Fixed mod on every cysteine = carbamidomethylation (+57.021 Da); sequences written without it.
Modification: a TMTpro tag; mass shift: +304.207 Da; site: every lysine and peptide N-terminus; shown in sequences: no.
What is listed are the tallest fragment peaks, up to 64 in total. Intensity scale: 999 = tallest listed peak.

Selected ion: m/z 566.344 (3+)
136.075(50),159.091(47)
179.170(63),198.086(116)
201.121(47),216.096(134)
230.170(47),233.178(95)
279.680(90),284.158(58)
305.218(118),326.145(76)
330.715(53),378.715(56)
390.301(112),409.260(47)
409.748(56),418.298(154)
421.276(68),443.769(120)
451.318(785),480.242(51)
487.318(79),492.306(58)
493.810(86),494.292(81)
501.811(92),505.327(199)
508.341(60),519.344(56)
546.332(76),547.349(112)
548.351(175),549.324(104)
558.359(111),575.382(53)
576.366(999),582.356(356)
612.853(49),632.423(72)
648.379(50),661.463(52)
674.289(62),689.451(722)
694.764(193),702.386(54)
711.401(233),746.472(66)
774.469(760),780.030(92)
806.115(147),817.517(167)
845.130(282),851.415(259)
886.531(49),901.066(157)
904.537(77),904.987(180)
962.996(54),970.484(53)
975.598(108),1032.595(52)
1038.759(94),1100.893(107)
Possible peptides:
  LQ(deam)LNIVEMK - moderate, 70%
  LQLN(deam)IVEMK - very low, 30%
The fragments leave the site open.
Protein: N(G),N(G)-dimethylarginine dimethylaminohydrolase 1 (DDAH1, O94760)
Position in protein: 112-120
Species: Homo sapiens
Neutral mass: 1696.010 Da
Annotated peaks under the best match:
* 451.318 = y1
* 774.469 = b4
* 582.356 = y2
* 711.401 = y3
* 418.298 = b1
* 390.301 = a1
* 547.349 = b2
* 632.423 = a3
* 746.472 = a4
* 519.344 = a2

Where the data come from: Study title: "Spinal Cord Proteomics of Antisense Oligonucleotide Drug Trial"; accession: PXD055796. Species of origin: Homo sapiens. Sample conditions: run type: fraction series; material: spinal cord tissue; extract: high-pH reversed-phase peptide fraction; fraction: 05. The protease used was trypsin. Acquisition: HCD on Orbitrap Astral.